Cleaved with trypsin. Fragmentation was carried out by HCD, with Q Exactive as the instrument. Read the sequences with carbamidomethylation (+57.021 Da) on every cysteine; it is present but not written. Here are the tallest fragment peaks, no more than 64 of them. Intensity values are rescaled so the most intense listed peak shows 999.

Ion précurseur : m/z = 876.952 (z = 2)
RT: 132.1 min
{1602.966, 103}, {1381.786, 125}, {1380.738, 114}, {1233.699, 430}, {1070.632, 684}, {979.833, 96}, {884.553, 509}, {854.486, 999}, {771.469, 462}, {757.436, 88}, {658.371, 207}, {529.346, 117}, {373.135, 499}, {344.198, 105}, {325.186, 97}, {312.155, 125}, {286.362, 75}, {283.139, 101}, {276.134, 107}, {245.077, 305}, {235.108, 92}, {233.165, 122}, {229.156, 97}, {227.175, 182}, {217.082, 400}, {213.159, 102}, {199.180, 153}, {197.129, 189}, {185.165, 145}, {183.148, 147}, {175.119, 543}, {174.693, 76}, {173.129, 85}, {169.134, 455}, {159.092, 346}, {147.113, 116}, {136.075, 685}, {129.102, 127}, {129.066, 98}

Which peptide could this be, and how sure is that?
* DEQFYWIIEALGIR, probability 99%

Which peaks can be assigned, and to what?
175.119 (y(1)+), 529.346 (y(5)+), 771.469 (y(7)+), 884.553 (y(8)+), 1070.632 (y(9)+), 1233.699 (y(10)+), 245.077 (b(2)+), 373.135 (b(3)+), 217.082 (a(2)+), 199.180 (internal II-CO), 227.175 (internal II), 276.134 (internal QF), 136.075 (imm. Y), 159.092 (imm. W)

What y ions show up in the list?
y1, y5, y7, y8, y9 and y10.